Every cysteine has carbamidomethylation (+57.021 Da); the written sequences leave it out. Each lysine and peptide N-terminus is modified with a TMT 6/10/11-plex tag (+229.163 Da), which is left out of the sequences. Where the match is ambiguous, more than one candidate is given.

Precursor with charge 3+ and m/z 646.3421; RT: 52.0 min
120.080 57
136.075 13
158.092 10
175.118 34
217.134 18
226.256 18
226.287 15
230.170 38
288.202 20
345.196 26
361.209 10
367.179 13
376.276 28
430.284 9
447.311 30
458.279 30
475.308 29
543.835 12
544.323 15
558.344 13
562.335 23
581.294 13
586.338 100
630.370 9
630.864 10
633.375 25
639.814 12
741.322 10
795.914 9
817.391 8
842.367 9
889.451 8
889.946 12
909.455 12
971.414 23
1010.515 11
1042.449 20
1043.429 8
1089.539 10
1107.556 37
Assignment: DLQPFPTCQALVYR
How sure: near certain, 99%
Chemical formula: C85[13C]4H138N21[15N]O24S
Explained intensity: 50%
Bonds covered: 7 of 13
From protein: Ribosome biogenesis protein BOP1 (BOP1, Q14137)
Location: 397-410
Observed mass: 1936.004 Da
Order taken from the database: P4-F5, C8-Y13
Interpreted peaks: {"y1 +R": 175.118, "y7": 909.455, "y8 +T": 1010.515, "y9 +P": 1107.556, "b1 +D": 345.196, "b2 +L": 458.279, "b3 +Q": 586.338, "y1-NH3": 158.092, "y9-H2O": 1089.539, "a2": 430.284, "a3": 558.344, "Imm-F": 120.080, "Imm-Y": 136.075, "cleaved tag": 230.170}

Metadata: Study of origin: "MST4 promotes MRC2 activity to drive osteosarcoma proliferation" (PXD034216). The specimen is from Homo sapiens. Experimental condition: strain: SaOS-2; material: osteosarcoma cells; tmt mix: MST4 overexpression and empty vector control, three replicates each. Protease for the digest: trypsin. MS/MS on Orbitrap Fusion, fragmentation by HCD.